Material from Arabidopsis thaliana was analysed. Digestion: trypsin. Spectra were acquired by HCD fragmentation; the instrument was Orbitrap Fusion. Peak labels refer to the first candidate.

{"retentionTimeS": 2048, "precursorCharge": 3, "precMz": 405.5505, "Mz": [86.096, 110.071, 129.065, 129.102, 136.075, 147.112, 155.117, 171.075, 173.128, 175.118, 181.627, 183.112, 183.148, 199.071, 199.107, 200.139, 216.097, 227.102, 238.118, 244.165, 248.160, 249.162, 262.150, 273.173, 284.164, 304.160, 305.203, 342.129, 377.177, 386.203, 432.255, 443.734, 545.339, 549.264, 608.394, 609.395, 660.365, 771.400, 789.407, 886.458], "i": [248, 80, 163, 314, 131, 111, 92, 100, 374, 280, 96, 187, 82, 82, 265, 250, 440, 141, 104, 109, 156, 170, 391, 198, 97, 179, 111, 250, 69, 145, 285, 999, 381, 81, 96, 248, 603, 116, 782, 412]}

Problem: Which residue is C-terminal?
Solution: Arginine, i.e. R.

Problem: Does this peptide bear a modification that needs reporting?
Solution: No modification to report.

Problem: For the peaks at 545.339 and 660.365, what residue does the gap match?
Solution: Difference 115.026, in line with aspartate (D) (residue mass 115.027).

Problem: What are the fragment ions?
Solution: {"175.118": "y1", "304.160": "y2", "432.255": "y3", "545.339": "y4", "273.173": "y4++", "660.365": "y5", "789.407": "y6", "886.458": "y7", "443.734": "y7++", "216.097": "b2", "771.400": "y6-H2O", "386.203": "y6-H2O++", "199.071": "b2-NH3", "199.107": "int(PE-CO)", "227.102": "int(PE)", "342.129": "int(PED)", "86.096": "immonium L/I"}

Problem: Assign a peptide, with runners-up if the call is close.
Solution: TNLPEDLKER
Confidence: 0.99